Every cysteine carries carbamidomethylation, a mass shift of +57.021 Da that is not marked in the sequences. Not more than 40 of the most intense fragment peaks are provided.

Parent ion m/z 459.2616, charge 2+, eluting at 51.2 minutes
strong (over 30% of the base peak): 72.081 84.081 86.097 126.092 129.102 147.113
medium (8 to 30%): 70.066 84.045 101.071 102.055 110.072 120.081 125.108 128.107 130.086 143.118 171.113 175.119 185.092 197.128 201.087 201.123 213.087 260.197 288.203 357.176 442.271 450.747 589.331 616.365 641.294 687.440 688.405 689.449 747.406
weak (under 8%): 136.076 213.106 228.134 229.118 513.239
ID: (ac)-KMVEQLK (high, 90%)
Chemical formula: C40H72N10O12S; Theoretical neutral mass: 916.5052 Da; Error: +3.8 ppm; Intensity explained: 67%; Bonds covered: 4 of 6; From protein: Guanine nucleotide-binding protein G(I)/G(S)/G(O) subunit gamma-3 (Gng3, P63216); Organism: Mus musculus
Labelled peaks:
ion	m/z
V immonium	72.081
E-18 immonium	84.045
K-17 immonium	84.081
L/I immonium	86.097
Q immonium	101.071
E immonium	102.055
y1-18	129.102
y1-17	130.086
a1	143.118
y1	147.113
b1	171.113
internal-VE-28	201.123
internal-VE	229.118
y2	260.197
internal-VEQ	357.176
prec-17^2	450.747
b4-17	513.239
y5	616.365
b5-17	641.294
y6	747.406

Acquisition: Derived from Mus musculus. Sample details: material: whole brain lysate immunoprecipitate; treatment: anti-Gαo IP, GDP; dose: 100 µM nucleotide; extract: gel plug in-gel tryptic digest. Digestion: trypsin. Data were collected with HCD fragmentation on Q Exactive Plus.